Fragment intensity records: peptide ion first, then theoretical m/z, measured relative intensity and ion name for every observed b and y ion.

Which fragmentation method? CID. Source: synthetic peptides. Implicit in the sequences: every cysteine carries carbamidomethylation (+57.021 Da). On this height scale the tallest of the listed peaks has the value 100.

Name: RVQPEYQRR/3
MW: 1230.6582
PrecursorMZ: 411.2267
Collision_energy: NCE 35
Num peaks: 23
175.119 18 y1
192.621 2 b3²⁺
230.143 1 y3²⁺
241.148 2 b4²⁺
256.177 9 b2
305.669 1 b5²⁺
311.675 100 y4²⁺
331.220 7 y2
376.196 8 y5²⁺
384.235 48 b3
387.201 2 b6²⁺
424.722 14 y6²⁺
459.279 7 y3
481.288 4 b4
488.752 8 y7²⁺
529.281 30 b8²⁺
538.286 66 y8²⁺
610.331 50 b5
622.342 3 y4
751.385 1 y5
773.394 2 b6
848.437 2 y6
901.453 1 b7

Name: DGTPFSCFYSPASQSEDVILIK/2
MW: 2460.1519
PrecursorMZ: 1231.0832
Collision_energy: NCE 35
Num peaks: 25
486.365 6 y4
518.225 2 b5
585.433 8 y5
605.257 16 b6
650.361 3 y12²⁺
765.287 3 b7
912.356 10 b8
916.535 25 y8
928.959 4 y16²⁺
1044.594 10 y9
1075.419 31 b9
1131.626 35 y10
1162.451 37 b10
1173.570 4 y21²⁺
1202.663 3 y11
1299.715 99 y12
1330.541 8 b12
1386.747 100 y13
1545.631 6 b14
1549.811 28 y14
1696.879 25 y15
1856.910 3 y16
1876.733 5 b17
1943.942 3 y17
1975.801 6 b18

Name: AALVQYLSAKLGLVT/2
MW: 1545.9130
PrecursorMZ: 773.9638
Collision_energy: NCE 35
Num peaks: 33
219.134 1 y2
256.166 2 b3
332.218 1 y3
355.234 7 b4
389.239 2 y4
451.289 1 y9²⁺
483.293 6 b5
502.324 7 y5
523.306 1 b10²⁺
579.848 1 b11²⁺
596.850 1 y11²⁺
608.358 14 b12²⁺
630.419 32 y6
646.356 16 b6
646.385 16 y12²⁺
664.900 73 b13²⁺
701.456 23 y7
714.435 100 b14²⁺
738.445 1 y14²⁺
759.440 30 b7
788.488 28 y8
846.472 14 b8
901.572 17 y9
917.509 22 b9
1045.604 13 b10
1064.635 13 y10
1158.688 13 b11
1192.694 11 y11
1215.710 12 b12
1291.762 1 y12
1328.794 36 b13
1404.846 1 y13
1427.862 1 b14

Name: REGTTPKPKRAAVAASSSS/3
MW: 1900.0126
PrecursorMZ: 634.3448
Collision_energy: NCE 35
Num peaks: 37
193.082 6 y2
273.138 1 b5²⁺
280.114 4 y3
286.151 2 b2
343.172 1 b3
367.146 3 y4
434.238 2 b8²⁺
438.183 4 y5
444.220 3 b4
498.285 3 b9²⁺
509.220 6 y6
517.783 6 y11²⁺
545.268 34 b5
566.309 29 y12²⁺
576.336 10 b10²⁺
608.289 14 y7
611.854 19 b11²⁺
630.357 1 y13²⁺
642.321 1 b6
647.373 10 b12²⁺
678.883 4 y14²⁺
679.326 4 y8
696.907 56 b13²⁺
729.407 2 y15²⁺
732.426 53 b14²⁺
750.363 2 y9
767.944 100 b15²⁺
770.416 29 b7
811.460 50 b16²⁺
854.976 70 b17²⁺
872.963 8 y18²⁺
898.492 7 b18²⁺
906.464 3 y10
1131.612 14 y12
1151.664 1 b10
1259.707 1 y13
1356.759 1 y14

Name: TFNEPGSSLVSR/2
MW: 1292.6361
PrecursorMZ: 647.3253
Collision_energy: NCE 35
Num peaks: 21
249.123 5 b2
262.151 4 y2
353.198 1 y7²⁺
361.219 3 y3
363.166 4 b3
401.725 4 y8²⁺
474.303 4 y4
492.209 36 b4
523.267 9 y10²⁺
561.336 3 y5
589.262 1 b5
596.801 1 y11²⁺
705.389 3 y7
733.315 2 b7
802.442 100 y8
820.347 1 b8
931.484 10 y9
933.431 2 b9
1032.500 4 b10
1045.527 19 y10
1119.532 1 b11

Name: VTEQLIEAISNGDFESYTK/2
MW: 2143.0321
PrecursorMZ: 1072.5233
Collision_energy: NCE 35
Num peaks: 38
330.166 1 b3
411.224 3 y3
458.225 1 b4
498.256 12 y4
571.309 4 b5
574.249 1 y10²⁺
627.298 6 y5
666.309 4 y12²⁺
684.393 9 b6
774.367 8 y6
787.373 1 y14²⁺
813.435 8 b7
843.915 1 y15²⁺
884.472 22 b8
889.394 6 y7
907.944 1 y16²⁺
946.415 23 y8
972.465 2 y17²⁺
997.556 41 b9
1022.989 1 y18²⁺
1060.458 20 y9
1084.589 2 b10
1147.490 100 y10
1198.631 3 b11
1255.653 4 b12
1260.574 26 y11
1331.611 24 y12
1370.680 4 b13
1460.654 25 y13
1517.748 4 b14
1573.738 9 y14
1646.791 8 b15
1686.822 2 y15
1733.823 3 b16
1814.881 1 y16
1896.886 3 b17
1943.923 1 y17
1997.934 1 b18

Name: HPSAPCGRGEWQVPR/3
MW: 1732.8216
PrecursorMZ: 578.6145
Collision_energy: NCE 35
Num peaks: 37
175.119 1 y1
186.124 1 y3²⁺
197.098 1 b4²⁺
235.119 24 b2
250.153 1 y4²⁺
272.172 1 y2
322.151 1 b3
325.639 1 b6²⁺
343.193 1 y5²⁺
354.150 1 b7²⁺
371.240 1 y3
393.188 1 b4
407.714 1 y6²⁺
432.201 1 b8²⁺
436.225 1 y7²⁺
460.711 1 b9²⁺
490.241 1 b5
499.299 2 y4
514.275 2 y8²⁺
525.233 3 b10²⁺
618.272 1 b11²⁺
622.801 1 y10²⁺
650.271 1 b6
671.328 14 y11²⁺
682.302 1 b12²⁺
685.378 4 y5
706.846 28 y12²⁺
707.293 28 b7
731.836 1 b13²⁺
750.362 93 y13²⁺
780.362 2 b14²⁺
798.889 100 y14²⁺
814.421 1 y6
863.394 1 b8
871.442 1 y7
920.416 1 b9
1027.543 1 y8

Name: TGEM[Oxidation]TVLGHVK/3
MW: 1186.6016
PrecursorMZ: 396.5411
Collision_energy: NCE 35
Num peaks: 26
147.113 4 y1
159.076 7 b2
192.124 1 y3²⁺
220.634 4 y4²⁺
246.181 8 y2
277.176 30 y5²⁺
288.119 3 b3
326.711 4 y6²⁺
377.235 4 y7²⁺
383.240 4 y3
435.154 3 b4
440.262 52 y4
450.752 6 y8²⁺
471.721 6 b9²⁺
515.273 20 y9²⁺
521.255 18 b10²⁺
536.202 21 b5
543.784 59 y10²⁺
553.346 100 y5
635.271 22 b6
652.414 3 y6
748.355 1 b7
753.462 1 y7
805.376 1 b8
900.497 1 y8
942.435 1 b9

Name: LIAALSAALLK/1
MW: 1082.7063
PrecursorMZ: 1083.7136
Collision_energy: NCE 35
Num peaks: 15
369.250 6 b4
373.281 2 y3
444.318 9 y4
482.334 14 b5
515.355 7 y5
569.366 11 b6
602.387 12 y6
640.403 26 b7
711.440 100 b8
715.471 8 y7
786.508 10 y8
824.524 74 b9
857.545 13 y9
937.608 20 b10
970.630 1 y10

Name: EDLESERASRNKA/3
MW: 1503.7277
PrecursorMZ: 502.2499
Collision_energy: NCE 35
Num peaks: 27
218.150 1 y2
245.077 4 b2
288.167 1 y5²⁺
323.685 1 y6²⁺
332.193 1 y3
358.161 1 b3
401.736 25 y7²⁺
465.712 18 b8²⁺
466.257 18 y8²⁺
487.203 1 b4
488.294 1 y4
509.228 1 b9²⁺
509.773 100 y9²⁺
574.235 72 b5
574.294 72 y10²⁺
587.278 1 b10²⁺
630.836 27 y11²⁺
644.300 2 b11²⁺
646.363 3 y6
688.350 7 y12²⁺
703.278 1 b6
708.347 10 b12²⁺
802.464 1 y7
859.379 1 b7
930.416 1 b8
931.507 1 y8
1017.448 1 b9

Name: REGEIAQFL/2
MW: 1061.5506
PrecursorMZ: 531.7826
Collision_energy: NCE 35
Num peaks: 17
236.611 1 b4²⁺
279.170 56 y2
286.151 1 b2
293.153 1 b5²⁺
343.172 1 b3
407.229 10 y3
466.235 59 b8²⁺
472.215 7 b4
478.266 11 y4
585.299 24 b5
591.350 4 y5
656.336 24 b6
720.393 1 y6
777.414 1 y7
784.395 100 b7
906.457 1 y8
931.463 19 b8

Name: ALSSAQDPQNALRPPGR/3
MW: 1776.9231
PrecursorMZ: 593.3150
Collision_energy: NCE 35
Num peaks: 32
175.119 1 y1
185.128 3 b2
232.140 1 y2
272.160 3 b3
291.677 1 y5²⁺
329.193 1 y3
348.219 1 y6²⁺
359.193 1 b4
383.738 2 y7²⁺
426.246 2 y4
430.230 6 b5
440.759 1 y8²⁺
504.789 1 y9²⁺
553.315 27 y10²⁺
558.288 7 b6
610.828 29 y11²⁺
673.315 5 b7
674.858 67 y12²⁺
676.849 2 b13²⁺
695.431 1 y6
710.376 24 y13²⁺
725.376 1 b14²⁺
753.892 31 y14²⁺
797.408 100 y15²⁺
802.413 1 b16²⁺
853.950 1 y16²⁺
880.511 1 y8
898.427 1 b9
1008.570 1 y9
1012.469 1 b10
1083.506 1 b11
1196.591 1 b12